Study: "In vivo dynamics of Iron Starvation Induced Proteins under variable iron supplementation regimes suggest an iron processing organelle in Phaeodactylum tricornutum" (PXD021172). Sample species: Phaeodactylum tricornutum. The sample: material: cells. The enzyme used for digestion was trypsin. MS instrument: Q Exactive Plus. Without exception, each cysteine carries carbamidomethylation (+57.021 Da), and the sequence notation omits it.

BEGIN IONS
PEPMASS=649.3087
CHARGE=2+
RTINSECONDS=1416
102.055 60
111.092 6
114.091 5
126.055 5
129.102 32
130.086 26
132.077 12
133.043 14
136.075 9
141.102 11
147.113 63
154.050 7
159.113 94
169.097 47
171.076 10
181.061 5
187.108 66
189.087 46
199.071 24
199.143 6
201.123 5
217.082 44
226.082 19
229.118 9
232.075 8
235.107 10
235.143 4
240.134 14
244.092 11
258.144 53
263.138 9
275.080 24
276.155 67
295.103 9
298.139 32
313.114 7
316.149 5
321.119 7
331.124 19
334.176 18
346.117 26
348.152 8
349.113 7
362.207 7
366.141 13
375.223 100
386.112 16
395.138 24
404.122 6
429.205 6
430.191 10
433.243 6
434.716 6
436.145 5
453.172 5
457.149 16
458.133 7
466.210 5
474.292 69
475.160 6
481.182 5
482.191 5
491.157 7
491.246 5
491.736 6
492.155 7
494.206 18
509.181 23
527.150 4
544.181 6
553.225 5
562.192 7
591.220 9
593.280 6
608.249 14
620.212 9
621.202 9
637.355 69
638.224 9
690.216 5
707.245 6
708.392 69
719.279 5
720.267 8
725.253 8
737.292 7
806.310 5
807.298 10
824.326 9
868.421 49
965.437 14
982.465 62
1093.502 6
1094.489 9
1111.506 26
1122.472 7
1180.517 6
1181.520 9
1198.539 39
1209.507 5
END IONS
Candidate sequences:
1) VSENCAYVVEK (99%)
Explained intensity: 83%
Backbone bonds with an ion: 10 of 10
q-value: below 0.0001
Taxon: Phaeodactylum tricornutum
Measured neutral mass: 1296.603 Da
Order not shown by the fragments: none
Peak labels: y1 (147.11), y2 (276.16), y3 (375.22), y4 (474.29), y5 (637.36), y6 (708.39), y7 (868.42), y7^2 (434.72), y8 (982.47), y8^2 (491.74), y9 (1111.51), y10 (1198.54), b2 (187.11), b3 (316.15), b4 (430.19), b7 (824.33), y1-H2O (129.10), y1-NH3 (130.09), y2-H2O (258.14), y8-NH3 (965.44), y9-H2O (1093.50), y9-NH3 (1094.49), y10-NH3 (1181.52), b2-H2O (169.10), b3-H2O (298.14), b7-H2O (806.31), b7-NH3 (807.30), a2 (159.11), internal SE-CO (189.09), internal SE-H2O (199.07), internal VV (199.14), internal VE-CO (201.12), internal SE (217.08), internal EN-H2O (226.08), internal VE (229.12), internal CA (232.08), internal AY (235.11), internal YV-CO (235.14), internal EN (244.09), internal YV (263.14), internal NC (275.08), internal SEN-H2O (313.11), internal SEN (331.12), internal AYV (334.18), internal NCA (346.12), internal YVV (362.21), internal ENC-H2O (386.11), internal CAY (395.14), internal ENC (404.12), internal AYVV (433.24), internal ENCA (475.16), internal SENC (491.16), internal YVVE (491.25), internal CAYV (494.21), internal NCAY (509.18), immonium E (102.06), immonium C(cam) (133.04), immonium Y (136.08)